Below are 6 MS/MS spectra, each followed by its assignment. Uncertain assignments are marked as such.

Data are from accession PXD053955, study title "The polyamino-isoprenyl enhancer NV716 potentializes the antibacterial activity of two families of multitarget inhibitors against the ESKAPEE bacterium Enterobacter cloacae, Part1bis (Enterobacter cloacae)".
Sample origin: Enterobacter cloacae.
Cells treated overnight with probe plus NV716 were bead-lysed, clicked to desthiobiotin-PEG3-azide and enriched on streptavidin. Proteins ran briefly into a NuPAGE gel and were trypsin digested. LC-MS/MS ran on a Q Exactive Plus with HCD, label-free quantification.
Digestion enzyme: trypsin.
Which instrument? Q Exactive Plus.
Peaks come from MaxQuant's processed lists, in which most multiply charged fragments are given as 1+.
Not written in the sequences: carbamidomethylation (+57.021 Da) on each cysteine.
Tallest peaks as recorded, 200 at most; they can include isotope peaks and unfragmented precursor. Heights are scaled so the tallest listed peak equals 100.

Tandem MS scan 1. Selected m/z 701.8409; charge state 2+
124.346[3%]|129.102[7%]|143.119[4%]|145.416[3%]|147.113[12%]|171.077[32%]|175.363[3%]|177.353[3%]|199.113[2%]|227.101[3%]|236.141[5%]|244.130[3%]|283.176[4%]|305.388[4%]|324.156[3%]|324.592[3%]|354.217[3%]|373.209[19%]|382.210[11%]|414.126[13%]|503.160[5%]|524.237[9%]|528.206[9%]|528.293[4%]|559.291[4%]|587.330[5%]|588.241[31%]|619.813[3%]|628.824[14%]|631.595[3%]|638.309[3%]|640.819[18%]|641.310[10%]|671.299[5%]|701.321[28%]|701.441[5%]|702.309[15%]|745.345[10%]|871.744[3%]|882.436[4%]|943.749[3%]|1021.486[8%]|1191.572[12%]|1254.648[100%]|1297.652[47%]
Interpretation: no confident match

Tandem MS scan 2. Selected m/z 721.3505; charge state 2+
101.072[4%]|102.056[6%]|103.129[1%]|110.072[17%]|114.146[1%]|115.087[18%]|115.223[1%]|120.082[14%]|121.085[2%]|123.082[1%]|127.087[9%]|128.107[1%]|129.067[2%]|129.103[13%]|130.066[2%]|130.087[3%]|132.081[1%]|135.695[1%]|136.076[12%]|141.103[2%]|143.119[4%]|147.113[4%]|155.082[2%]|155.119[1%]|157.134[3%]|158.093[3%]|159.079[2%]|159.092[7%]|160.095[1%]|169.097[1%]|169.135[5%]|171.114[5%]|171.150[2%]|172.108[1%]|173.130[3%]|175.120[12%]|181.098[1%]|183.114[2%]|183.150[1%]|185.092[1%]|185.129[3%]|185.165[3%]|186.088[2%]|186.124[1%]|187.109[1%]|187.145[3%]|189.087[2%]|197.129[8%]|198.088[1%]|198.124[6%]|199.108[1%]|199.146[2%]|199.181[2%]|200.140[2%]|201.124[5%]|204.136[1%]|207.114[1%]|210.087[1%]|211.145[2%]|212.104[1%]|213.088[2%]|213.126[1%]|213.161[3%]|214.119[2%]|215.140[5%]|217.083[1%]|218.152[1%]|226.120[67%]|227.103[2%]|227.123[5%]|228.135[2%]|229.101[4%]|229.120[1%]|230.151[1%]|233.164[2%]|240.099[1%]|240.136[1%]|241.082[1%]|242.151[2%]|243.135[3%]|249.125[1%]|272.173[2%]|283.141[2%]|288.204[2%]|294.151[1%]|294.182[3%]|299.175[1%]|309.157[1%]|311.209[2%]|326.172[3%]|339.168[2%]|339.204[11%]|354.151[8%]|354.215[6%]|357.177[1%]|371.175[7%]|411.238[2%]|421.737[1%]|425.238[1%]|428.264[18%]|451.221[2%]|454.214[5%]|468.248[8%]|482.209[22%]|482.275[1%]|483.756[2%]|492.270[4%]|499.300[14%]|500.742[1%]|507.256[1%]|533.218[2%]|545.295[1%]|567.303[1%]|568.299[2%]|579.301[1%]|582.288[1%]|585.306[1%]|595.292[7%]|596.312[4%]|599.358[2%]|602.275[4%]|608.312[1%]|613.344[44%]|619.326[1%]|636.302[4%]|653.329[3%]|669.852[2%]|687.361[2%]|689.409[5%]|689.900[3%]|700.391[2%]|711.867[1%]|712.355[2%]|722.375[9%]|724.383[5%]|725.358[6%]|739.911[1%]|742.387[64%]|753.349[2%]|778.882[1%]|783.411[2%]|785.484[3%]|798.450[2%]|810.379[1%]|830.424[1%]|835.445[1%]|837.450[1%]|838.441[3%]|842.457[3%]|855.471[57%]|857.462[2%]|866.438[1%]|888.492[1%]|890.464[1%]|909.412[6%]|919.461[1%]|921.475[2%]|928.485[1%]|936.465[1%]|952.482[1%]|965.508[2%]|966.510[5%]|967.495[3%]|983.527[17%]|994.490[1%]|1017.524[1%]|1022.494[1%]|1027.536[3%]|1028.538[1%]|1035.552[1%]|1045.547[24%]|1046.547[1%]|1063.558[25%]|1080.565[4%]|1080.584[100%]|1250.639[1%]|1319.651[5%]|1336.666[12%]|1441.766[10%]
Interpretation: no confident match

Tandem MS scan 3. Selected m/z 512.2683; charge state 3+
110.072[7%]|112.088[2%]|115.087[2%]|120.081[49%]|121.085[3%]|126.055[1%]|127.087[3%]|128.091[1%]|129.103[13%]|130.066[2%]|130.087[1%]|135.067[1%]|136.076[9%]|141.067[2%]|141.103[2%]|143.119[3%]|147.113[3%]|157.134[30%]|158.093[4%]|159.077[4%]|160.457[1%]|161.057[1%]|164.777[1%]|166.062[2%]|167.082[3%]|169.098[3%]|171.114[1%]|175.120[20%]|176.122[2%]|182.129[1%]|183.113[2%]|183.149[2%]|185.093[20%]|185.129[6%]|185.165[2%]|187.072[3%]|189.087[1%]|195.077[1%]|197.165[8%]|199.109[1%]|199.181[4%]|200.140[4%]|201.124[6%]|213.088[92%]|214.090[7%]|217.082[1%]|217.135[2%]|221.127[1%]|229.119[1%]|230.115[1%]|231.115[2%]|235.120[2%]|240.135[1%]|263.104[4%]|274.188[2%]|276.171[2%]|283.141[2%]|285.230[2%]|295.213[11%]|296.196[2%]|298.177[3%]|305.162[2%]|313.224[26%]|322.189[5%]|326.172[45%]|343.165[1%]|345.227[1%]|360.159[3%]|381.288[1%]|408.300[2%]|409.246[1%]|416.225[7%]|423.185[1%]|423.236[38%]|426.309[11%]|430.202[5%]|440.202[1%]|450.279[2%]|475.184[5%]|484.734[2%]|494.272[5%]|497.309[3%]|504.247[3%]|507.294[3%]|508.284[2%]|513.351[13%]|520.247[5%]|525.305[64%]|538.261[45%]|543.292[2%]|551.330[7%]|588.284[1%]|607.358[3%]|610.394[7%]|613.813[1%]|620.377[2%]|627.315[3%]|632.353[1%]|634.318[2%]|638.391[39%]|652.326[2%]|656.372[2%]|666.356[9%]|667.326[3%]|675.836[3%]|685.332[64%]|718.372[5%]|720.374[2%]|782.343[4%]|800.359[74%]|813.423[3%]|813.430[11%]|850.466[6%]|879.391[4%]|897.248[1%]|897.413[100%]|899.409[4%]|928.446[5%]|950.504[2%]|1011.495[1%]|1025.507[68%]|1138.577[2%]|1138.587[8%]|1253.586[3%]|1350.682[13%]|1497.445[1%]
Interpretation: unknown

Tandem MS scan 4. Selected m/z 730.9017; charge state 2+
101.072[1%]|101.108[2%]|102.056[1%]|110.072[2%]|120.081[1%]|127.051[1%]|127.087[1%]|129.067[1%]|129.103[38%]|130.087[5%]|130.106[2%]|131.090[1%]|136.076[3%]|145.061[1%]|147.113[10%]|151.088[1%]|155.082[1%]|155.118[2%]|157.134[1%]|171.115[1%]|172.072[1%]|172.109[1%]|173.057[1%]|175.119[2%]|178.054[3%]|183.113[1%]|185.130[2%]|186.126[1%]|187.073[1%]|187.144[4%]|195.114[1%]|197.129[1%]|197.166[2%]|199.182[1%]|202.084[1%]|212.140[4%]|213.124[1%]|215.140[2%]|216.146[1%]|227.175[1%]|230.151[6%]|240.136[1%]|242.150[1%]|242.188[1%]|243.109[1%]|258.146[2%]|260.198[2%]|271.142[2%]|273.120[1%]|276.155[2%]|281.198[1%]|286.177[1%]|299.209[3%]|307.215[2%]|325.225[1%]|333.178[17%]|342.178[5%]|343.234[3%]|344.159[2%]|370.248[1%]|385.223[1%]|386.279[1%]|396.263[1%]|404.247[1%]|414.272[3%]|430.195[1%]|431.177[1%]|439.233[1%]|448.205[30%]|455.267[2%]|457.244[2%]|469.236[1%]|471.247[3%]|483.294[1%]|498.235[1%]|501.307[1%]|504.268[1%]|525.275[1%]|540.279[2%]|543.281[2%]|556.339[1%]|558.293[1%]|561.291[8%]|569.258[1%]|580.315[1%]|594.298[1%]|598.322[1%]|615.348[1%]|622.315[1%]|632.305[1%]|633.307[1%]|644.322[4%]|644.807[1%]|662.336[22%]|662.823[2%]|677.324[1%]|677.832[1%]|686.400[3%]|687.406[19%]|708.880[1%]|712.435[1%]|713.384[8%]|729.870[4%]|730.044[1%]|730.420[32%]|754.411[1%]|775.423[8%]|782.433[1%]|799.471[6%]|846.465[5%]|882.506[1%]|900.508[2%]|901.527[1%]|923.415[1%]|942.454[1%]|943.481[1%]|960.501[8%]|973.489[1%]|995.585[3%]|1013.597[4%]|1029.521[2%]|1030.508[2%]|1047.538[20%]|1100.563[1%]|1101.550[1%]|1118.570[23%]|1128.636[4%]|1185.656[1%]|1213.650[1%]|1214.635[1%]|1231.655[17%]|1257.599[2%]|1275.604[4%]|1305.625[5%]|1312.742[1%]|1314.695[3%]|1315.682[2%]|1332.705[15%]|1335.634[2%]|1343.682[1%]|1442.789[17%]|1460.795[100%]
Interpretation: no peptide assigned

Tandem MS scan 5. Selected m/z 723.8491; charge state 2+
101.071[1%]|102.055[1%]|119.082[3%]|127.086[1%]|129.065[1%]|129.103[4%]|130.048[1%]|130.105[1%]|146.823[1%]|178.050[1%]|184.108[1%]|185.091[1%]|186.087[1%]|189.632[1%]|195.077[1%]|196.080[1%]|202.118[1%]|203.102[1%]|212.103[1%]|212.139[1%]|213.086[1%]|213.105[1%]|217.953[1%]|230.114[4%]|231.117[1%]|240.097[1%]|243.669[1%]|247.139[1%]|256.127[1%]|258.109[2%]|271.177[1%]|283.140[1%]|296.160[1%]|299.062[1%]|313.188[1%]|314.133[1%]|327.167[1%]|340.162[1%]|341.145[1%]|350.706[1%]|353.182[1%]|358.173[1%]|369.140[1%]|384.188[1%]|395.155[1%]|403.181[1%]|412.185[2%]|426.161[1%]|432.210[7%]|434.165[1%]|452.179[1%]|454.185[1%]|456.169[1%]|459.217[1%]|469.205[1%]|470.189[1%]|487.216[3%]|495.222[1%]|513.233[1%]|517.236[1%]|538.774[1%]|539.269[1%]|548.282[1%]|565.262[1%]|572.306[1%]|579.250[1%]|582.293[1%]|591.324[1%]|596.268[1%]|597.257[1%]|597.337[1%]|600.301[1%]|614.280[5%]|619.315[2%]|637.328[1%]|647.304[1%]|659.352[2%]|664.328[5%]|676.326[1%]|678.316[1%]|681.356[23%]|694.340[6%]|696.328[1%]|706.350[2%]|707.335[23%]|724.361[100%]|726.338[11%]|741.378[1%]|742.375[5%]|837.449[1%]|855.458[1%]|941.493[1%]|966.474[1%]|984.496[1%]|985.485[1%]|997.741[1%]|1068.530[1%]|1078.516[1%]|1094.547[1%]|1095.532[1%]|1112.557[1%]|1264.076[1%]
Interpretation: no confident match

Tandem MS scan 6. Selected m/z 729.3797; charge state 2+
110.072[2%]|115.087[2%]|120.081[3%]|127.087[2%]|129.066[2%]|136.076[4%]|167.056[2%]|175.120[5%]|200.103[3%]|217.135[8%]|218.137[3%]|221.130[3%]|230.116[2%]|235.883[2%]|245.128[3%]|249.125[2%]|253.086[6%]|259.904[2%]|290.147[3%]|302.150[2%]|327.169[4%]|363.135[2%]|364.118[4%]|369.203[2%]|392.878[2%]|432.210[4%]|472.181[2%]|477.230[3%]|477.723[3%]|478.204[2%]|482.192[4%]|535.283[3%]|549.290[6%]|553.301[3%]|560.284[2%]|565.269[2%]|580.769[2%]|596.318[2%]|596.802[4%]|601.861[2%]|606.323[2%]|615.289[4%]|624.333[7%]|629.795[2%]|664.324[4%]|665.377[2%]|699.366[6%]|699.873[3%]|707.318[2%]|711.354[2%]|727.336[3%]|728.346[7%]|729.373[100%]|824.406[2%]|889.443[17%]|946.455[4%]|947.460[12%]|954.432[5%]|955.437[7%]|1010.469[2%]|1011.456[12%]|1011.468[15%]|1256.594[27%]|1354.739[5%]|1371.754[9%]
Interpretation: none found